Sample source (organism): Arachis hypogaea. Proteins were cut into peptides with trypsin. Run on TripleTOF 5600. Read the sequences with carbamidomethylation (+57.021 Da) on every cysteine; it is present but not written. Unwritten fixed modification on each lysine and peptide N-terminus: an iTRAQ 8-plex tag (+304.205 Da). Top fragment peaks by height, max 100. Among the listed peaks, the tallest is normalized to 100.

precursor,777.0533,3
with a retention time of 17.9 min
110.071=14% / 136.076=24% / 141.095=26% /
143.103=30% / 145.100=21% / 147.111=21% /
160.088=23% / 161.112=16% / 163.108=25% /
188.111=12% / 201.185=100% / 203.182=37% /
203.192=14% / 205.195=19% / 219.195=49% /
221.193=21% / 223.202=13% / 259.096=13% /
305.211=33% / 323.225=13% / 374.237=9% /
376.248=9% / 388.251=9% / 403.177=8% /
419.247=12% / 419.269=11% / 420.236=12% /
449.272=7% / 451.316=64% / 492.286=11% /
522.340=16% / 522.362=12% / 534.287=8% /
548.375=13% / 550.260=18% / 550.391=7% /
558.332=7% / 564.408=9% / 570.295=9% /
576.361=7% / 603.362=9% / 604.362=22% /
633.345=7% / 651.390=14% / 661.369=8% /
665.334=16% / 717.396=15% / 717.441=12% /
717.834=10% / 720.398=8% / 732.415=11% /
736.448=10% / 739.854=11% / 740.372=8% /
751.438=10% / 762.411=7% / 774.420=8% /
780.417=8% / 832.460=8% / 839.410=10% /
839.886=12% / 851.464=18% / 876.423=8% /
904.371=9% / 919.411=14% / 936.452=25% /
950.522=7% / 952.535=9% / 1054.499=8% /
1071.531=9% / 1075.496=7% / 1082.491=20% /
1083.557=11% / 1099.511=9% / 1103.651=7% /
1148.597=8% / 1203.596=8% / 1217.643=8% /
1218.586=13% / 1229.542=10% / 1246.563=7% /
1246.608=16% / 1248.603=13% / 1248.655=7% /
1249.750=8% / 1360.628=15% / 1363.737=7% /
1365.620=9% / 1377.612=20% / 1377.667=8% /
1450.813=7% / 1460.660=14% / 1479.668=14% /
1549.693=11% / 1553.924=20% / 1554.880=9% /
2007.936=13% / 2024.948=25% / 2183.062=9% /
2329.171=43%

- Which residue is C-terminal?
  Lysine [K].

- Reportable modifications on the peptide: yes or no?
  Nope.

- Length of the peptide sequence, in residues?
  A total of 14 residues.

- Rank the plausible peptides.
  - NMDRDYFMTAEEAK - 99%

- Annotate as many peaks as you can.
  136.076 imm Y, 305.211 whole tag, 403.177 int. MDR, 419.247 b1, 451.316 y1, 522.362 y2, 550.260 b6^2+, 651.390 y3, 665.334 b3, 739.854 b9^2+, 839.886 b11^2+, 851.464 y5, 919.411 b5-NH3, 936.452 b5, 952.535 y6, 1082.491 b6-NH3, 1083.557 y7, 1099.511 b6, 1218.586 a7, 1229.542 b7-NH3, 1246.563 b7, 1377.612 b8, 1460.660 b9-H2O, 1549.693 b10

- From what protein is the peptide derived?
  ATP-dependent Clp protease proteolytic subunit (Ahy_A03g016283, A0A445E2R1), residues 203 to 216.

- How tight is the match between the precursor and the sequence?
  Calculation gives m/z 777.0519, hence an error of +1.8 ppm.

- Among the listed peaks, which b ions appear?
  b1, b3, b5, b6, b7, b8, b9, b10 and b11.